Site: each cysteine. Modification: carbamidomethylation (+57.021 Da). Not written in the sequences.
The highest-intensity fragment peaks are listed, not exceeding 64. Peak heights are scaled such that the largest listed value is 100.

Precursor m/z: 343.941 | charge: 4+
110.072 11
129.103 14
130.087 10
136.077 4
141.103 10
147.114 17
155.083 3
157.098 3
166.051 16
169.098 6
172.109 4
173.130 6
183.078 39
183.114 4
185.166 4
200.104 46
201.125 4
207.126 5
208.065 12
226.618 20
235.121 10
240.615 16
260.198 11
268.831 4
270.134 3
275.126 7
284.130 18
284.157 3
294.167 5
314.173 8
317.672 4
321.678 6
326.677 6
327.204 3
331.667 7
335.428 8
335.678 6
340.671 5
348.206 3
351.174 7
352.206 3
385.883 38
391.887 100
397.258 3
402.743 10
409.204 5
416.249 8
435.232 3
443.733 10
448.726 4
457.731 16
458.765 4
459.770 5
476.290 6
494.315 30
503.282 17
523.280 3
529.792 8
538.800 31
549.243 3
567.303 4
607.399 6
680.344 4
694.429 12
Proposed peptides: {"AQPASSHSLPHIK": 0.99}
Cleavages seen: 11 of 12; Protein match: SHC-transforming protein 4 (SHC4, Q6S5L8); Location: 506-518; Protein's organism: Homo sapiens; Stretches of unproven order: A1-Q2
Peak assignments:
110.072 immonium H
129.103 y1-H2O
130.087 y1-NH3
141.103 internal PA-CO
147.114 y1
169.098 internal PA
172.109 a2
173.130 internal SL-CO
183.078 b2-NH3
183.114 internal SL-H2O
200.104 b2
201.125 internal SL
207.126 internal PH-CO
235.121 internal PH
260.198 y2
294.167 y11 4+
348.206 internal LPH
391.887 y11 3+
397.258 y3
416.249 y7 2+
459.770 y8 2+
494.315 y4
503.282 y9 2+
529.792 y10-H2O 2+
538.800 y10 2+
607.399 y5
694.429 y6

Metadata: The sample was sourced from Homo sapiens. Fragmentation method: HCD.